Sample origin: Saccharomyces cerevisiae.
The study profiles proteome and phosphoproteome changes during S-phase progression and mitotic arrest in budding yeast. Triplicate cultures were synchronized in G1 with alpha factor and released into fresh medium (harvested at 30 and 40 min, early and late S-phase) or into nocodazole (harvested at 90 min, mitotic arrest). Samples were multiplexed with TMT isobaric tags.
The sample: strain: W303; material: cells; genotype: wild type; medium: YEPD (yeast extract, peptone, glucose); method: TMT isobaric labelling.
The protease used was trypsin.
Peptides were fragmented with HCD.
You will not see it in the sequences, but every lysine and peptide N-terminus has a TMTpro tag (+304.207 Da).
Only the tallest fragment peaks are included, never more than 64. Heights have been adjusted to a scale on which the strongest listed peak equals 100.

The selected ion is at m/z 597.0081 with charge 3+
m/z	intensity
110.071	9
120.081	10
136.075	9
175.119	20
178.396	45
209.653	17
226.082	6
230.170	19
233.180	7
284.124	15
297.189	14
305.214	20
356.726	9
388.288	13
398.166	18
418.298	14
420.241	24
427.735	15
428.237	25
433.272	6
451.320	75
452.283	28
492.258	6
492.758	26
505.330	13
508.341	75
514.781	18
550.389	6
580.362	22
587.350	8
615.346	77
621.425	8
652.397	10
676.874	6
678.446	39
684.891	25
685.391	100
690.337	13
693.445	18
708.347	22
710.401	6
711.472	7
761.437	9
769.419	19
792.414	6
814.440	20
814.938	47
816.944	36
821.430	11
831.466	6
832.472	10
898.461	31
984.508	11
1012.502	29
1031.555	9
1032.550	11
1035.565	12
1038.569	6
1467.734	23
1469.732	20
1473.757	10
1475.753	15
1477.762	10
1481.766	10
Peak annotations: 451.320 is y1 +K, 508.341 is y2 +G, 621.425 is y3 +I, 678.446 is y4 +G, 452.283 is b1 +F, 615.346 is b2 +Y, 769.419 is b4 +PG, 898.461 is b5 +E, 1012.502 is b6 +N, 587.350 is a2, 984.508 is a6, 284.124 is int. PGE, 398.166 is int. PGEN, 120.081 is imm(F), 136.075 is imm(Y), 305.214 is cleaved tag
What it could be:
#1 FYPGENVGIGK, probability 0.99
Modifications: only the fixed ones; Elemental formula: C71[13C]14H131N15[15N]4O22; Error: -2.4 ppm; Intensity explained: 37%; Cleavages seen: 9 of 10; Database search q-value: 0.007; Protein match: Large ribosomal subunit protein bL27m (MRP7, P12687); Precursor neutral mass: 1788.002 Da; Residues the ladder does not order: P3-G4